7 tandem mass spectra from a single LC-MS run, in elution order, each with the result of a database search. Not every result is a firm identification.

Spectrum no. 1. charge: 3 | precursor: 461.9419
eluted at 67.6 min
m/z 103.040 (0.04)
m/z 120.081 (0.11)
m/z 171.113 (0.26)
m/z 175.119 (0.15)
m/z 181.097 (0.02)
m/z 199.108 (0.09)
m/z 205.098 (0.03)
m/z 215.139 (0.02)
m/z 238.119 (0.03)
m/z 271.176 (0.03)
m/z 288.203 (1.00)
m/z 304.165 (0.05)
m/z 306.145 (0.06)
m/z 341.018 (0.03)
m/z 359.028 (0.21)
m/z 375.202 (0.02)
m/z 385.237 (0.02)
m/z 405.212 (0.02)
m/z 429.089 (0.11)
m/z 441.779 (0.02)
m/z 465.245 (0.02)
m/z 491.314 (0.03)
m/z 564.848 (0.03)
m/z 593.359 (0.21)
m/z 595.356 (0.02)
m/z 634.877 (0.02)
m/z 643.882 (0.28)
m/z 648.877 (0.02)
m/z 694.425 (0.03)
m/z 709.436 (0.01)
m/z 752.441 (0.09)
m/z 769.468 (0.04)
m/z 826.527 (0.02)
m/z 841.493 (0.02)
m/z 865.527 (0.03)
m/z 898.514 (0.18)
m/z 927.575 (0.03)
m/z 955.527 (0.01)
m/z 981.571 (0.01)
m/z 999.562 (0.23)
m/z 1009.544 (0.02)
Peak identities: 175.119 y1+, 288.203 y2+, 769.468 y6+, 385.237 y6++, 441.779 y7++, 491.314 y8++, 564.848 y9++, 593.359 y10++, 643.882 y11++, 199.108 b2+, 271.176 y2-NH3+, 752.441 y6-NH3+, 865.527 y7-NH3+, 634.877 y11-H2O++, 181.097 b2-H2O+, 238.119 b3-H2O+, 171.113 a2+, 205.098 int(GF), 304.165 int(GFV), 306.145 int(TGF), 405.212 int(TGFV), 595.356 int(PIRDI), 120.081 imm(F)
Best candidate: PTGFVLPIRDIR
Confidence: very strong, 99%
Modifications: none
Formula: C64H106N18O16
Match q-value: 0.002
Taxon: Mus musculus
Residues the ladder does not order: P7-D10

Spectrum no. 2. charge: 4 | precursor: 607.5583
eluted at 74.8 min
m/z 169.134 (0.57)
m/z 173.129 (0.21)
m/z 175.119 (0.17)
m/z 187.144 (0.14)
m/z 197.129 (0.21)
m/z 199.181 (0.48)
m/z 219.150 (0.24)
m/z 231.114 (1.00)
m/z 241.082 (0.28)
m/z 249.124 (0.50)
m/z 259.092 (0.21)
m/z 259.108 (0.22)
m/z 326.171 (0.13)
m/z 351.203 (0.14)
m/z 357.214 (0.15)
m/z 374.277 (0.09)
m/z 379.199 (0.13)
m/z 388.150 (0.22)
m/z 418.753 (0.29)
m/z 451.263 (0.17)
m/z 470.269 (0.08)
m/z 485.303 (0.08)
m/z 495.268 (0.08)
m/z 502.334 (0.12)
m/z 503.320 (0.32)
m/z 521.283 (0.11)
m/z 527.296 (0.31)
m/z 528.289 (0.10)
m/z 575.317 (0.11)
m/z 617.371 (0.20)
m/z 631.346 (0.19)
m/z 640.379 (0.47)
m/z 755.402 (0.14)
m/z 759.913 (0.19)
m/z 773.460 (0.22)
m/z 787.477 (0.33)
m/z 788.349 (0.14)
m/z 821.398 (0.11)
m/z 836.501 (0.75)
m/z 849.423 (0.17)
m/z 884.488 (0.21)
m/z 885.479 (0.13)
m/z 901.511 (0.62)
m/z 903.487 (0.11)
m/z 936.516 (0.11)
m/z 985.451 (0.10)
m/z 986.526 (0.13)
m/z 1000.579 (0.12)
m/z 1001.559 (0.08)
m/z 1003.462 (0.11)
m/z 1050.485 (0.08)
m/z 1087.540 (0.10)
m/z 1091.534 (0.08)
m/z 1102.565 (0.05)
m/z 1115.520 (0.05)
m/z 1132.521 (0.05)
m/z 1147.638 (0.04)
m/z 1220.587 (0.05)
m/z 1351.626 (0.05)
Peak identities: 502.334 y4+, 617.371 y5+, 787.477 y7+, 901.511 y8+, 451.263 y8++, 1000.579 y9+, 1147.638 y10+, 759.913 y13++, 631.346 y17+++, 357.214 y3-NH3+, 485.303 y4-NH3+, 884.488 y8-NH3+, 259.108 b2-H2O+, 388.150 b3-H2O+, 1003.462 b9-H2O+, 1132.521 b10-H2O+, 249.124 a2+
Best candidate: EFEEASSKLEEFVNGLDKQVK isolated at M+1
Confidence: strong, 90%
Modifications: none
Formula: C107H168N26O38
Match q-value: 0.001
Taxon: Mus musculus
Residues the ladder does not order: E1-E4, A5-K8, L9-E11, G15-L16, K18-K21

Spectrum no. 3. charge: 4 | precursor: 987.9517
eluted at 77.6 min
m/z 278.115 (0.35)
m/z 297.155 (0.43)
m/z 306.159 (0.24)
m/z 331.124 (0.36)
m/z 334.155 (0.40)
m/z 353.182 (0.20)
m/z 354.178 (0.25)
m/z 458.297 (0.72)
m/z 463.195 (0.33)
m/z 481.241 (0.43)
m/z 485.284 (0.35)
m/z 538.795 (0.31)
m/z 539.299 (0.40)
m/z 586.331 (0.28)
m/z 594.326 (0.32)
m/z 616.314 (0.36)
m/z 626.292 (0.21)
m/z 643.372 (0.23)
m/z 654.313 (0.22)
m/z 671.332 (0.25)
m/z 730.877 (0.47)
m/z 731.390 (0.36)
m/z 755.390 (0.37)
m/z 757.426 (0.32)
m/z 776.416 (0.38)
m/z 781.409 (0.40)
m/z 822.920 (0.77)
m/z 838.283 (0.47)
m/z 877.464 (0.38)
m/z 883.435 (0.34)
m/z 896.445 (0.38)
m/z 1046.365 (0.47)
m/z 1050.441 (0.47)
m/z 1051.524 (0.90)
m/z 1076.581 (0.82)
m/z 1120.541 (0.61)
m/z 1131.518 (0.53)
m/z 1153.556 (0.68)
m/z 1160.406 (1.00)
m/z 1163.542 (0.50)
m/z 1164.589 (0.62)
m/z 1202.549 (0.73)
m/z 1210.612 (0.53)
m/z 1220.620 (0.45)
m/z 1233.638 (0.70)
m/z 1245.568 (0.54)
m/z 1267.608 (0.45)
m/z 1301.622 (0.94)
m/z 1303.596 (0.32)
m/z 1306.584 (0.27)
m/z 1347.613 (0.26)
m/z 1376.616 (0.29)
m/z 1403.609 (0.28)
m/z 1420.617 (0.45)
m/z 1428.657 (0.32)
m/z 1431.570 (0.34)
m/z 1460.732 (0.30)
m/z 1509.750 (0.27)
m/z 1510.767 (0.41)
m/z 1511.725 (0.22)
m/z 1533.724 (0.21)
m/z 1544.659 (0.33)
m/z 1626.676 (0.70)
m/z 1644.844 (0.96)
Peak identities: 1046.365 y10+, 1160.406 y11+, 1626.676 y15+, 1306.584 y23++, 331.124 b3+, 671.332 b6+, 1210.612 b20++, 654.313 b6-NH3+, 896.445 b8-NH3+, 1153.556 b19-NH3++
Best candidate: NTDLNLLEWTHYSMKPHEIPQQLNGS(-h2o)DCGM(ox)FTCK
Confidence: very weak, 15%
Close rivals: NTDLNLLEWTHYSMKPHEIPQQLNGSDCGM(ox)FT(-h2o)CK, very weak, 10%; NTDLNLLEWTHYSMKPHEIPQQLNGSD(-h2o)CGM(ox)FTCK, very weak, 10%

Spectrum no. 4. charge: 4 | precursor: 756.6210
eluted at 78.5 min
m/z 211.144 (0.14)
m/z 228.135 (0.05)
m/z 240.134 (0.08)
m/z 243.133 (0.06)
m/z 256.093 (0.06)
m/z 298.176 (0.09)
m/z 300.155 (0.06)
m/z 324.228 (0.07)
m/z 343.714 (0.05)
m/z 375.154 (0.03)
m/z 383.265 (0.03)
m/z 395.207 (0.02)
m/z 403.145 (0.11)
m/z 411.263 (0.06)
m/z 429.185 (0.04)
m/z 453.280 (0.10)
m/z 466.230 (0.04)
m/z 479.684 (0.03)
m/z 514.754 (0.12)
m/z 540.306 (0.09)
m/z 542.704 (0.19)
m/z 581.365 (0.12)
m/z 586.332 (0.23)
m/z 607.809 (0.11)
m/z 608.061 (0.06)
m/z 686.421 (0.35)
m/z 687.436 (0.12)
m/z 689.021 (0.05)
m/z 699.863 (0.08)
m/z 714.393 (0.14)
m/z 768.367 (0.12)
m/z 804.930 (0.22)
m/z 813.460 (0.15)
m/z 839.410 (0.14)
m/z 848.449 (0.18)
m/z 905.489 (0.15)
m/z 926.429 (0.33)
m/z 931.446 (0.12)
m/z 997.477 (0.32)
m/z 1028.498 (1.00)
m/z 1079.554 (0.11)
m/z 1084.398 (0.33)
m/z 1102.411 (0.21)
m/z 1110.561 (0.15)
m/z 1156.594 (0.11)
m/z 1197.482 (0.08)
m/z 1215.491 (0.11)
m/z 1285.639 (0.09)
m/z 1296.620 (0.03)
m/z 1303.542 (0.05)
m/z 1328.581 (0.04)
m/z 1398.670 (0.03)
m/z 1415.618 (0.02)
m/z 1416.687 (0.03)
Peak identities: 931.446 y8+, 466.230 y8++, 1028.498 y9+, 514.754 y9++, 1156.594 y10+, 1285.639 y11+, 699.863 y12++, 804.930 y14++, 848.449 y15++, 395.207 b4+, 479.684 b9++, 1102.411 b11+, 1215.491 b12+, 1328.581 b13+, 1415.618 b14+, 240.134 b3-H2O+, 1084.398 b11-H2O+, 542.704 b11-H2O++, 1197.482 b12-H2O+, 211.144 int(PL), 243.133 int(LE), 298.176 int(LSP), 324.228 int(PLL), 411.263 int(LLSP), 581.365 int(PLLEK)
Best candidate: SVAHM(ox)CVE(-h2o)CGSLLSPLLEKPPPSWSAMR
Confidence: very weak, 25%
Close rivals: S(-h2o)VAHM(ox)CVECGSLLSPLLEKPPPSWSAMR, very weak, 10%

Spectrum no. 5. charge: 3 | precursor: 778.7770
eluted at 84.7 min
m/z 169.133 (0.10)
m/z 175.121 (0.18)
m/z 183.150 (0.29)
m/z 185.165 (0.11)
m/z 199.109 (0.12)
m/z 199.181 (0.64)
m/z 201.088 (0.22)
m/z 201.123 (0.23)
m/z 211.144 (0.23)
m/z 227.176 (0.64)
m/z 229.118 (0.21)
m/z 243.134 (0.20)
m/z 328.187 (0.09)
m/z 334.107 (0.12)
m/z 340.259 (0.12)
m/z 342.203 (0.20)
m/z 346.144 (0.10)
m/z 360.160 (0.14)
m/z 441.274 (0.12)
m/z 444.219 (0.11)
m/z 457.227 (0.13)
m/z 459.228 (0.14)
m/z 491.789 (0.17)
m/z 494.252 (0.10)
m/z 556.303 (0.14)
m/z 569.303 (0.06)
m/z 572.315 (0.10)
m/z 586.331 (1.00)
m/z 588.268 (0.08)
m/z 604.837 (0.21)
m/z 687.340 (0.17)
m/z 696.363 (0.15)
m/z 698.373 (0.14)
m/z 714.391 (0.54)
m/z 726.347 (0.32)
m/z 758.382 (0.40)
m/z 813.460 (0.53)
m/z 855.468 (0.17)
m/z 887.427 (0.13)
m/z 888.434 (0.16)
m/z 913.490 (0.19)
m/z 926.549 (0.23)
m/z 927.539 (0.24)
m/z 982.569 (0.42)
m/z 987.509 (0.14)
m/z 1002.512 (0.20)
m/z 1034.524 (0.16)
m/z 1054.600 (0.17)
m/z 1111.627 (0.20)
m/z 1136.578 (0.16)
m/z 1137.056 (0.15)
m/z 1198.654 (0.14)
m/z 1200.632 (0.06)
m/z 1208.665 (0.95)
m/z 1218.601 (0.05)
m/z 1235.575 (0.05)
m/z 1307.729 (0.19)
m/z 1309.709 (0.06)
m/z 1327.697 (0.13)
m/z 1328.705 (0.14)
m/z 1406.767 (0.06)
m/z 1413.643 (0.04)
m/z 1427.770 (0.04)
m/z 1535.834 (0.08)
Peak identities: 982.569 y9+, 491.789 y9++, 1111.627 y10+, 556.303 y10++, 1208.665 y11+, 604.837 y11++, 1307.729 y12+, 1535.834 y14+, 227.176 b2+, 340.259 b3+, 586.331 b5+, 927.539 b8+, 342.203 y6-NH3++, 199.181 a2+, 328.187 int(DVI), 346.144 int(MDV), 360.160 int(IMD), 441.274 int(VIEV), 457.227 int(DVIE), 459.228 int(IMDV)
Best candidate: ILIMDVIEVVPEPGQPLTKNK isolated at M+1
Confidence: strong, 90%
Modifications: none
Formula: C106H181N25O31S
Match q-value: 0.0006
Taxon: Mus musculus
Residues the ladder does not order: M4-D5, V6-I7, P13-K21

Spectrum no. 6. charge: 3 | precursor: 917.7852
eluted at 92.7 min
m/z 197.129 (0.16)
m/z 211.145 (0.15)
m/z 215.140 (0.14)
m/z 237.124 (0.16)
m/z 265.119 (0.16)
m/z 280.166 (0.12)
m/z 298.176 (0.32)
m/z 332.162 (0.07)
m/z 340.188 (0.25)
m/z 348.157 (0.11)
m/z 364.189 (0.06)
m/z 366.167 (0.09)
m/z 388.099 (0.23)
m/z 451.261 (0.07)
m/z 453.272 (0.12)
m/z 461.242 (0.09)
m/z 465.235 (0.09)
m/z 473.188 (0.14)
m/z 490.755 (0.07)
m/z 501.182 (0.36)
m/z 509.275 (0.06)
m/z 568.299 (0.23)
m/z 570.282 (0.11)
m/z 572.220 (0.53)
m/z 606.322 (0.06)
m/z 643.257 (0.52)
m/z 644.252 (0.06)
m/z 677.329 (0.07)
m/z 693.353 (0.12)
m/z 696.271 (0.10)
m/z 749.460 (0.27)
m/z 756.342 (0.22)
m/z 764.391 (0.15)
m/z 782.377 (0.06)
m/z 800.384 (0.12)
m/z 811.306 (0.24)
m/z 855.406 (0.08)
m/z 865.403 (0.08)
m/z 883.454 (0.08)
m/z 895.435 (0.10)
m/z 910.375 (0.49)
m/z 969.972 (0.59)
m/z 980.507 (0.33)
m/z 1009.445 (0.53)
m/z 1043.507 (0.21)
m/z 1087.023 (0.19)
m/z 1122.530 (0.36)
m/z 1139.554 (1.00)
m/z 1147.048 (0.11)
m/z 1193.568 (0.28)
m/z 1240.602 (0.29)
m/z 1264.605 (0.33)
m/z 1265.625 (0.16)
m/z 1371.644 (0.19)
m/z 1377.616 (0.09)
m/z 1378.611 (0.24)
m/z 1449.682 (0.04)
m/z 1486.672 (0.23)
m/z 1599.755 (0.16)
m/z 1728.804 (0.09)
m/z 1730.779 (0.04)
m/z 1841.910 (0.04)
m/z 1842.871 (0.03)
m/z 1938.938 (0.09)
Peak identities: 606.322 y5+, 693.353 y6+, 764.391 y7+, 895.435 y8+, 1139.554 y10+, 570.282 y10++, 1240.602 y11+, 1371.644 y12+, 1486.672 y13+, 1599.755 y14+, 800.384 y14++, 1728.804 y15+, 1938.938 y17+, 969.972 y17++, 1043.507 y18++, 1087.023 y19++, 215.140 b2+, 1122.530 y10-NH3+, 197.129 b2-H2O+, 298.176 b3-H2O+, 461.242 b4-H2O+, 332.162 int(SFP), 340.188 int(PLE), 348.157 int(TTY-H2O), 364.189 int(TYV), 366.167 int(TTY), 453.272 int(PLEL), 465.235 int(TTYV), 568.299 int(PLELD)
Best candidate: ITTYVSFPLELDMTPFMASSKESR isolated at M+1
Confidence: very strong, 99%
Modifications: none
Formula: C123H192N28O39S2
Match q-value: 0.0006
Taxon: Mus musculus
Residues the ladder does not order: I1-T2, T3-V5, P8-L9, P15-F16, S20-R24

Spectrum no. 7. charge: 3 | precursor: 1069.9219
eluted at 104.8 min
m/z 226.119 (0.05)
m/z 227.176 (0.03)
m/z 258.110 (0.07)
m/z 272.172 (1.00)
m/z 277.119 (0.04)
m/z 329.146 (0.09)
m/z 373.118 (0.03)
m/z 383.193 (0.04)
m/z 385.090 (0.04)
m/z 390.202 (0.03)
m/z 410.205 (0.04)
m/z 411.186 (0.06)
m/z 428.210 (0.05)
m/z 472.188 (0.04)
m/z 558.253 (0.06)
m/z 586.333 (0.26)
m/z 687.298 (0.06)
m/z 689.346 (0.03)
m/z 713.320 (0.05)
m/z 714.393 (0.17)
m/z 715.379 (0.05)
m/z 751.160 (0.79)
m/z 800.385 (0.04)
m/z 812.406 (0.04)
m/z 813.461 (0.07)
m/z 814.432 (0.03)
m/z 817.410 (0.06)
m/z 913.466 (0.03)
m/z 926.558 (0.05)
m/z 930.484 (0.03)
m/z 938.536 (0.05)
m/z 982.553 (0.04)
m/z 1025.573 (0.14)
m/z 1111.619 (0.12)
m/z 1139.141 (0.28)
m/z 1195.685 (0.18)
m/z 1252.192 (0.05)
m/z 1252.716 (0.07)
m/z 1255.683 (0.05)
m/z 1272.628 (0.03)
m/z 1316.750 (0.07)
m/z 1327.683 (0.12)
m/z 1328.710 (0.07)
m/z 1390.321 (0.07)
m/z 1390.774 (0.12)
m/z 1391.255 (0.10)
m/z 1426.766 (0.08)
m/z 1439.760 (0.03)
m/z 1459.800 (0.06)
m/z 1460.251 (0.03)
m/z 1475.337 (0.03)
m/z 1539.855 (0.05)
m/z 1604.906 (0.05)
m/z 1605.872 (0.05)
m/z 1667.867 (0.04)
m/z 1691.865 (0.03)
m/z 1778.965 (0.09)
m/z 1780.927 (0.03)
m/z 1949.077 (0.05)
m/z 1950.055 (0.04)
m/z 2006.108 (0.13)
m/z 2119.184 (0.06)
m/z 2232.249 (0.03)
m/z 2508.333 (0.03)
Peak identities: 272.172 y2+, 938.536 y18++, 1025.573 y20++, 1139.141 y23++, 1195.685 y24++, 1252.192 y25++, 1316.750 y26++, 1475.337 y29++, 1539.855 y30++, 258.110 b2+, 329.146 b3+, 428.210 b4+, 817.410 b7+, 930.484 b8+, 410.205 b4-H2O+, 411.186 b4-NH3+, 558.253 b5-NH3+, 687.298 b6-NH3+, 800.385 b7-NH3+, 913.466 b8-NH3+, 1459.800 b29-NH3++, 226.119 int(PAG), 227.176 int(LL), 277.119 int(FE), 390.202 int(FEL)
Best candidate: QEAVFELLGGISSPAEIPAGTILGLTVRDPR isolated at M+1
Confidence: strong, 90%
Modifications: none
Formula: C143H236N38O45
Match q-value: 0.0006
Taxon: Mus musculus
Residues the ladder does not order: G9-I11, P14-D29, P30-R31

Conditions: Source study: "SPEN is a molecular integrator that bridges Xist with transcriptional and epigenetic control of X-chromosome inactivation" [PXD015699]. Sampled organism(s): Mus musculus. The sample: material: nuclear extract; extract: GFP-trap immunoprecipitate. Peptides were produced with trypsin as the protease. The instrument in this experiment was Q Exactive HF-X; ions were fragmented by HCD.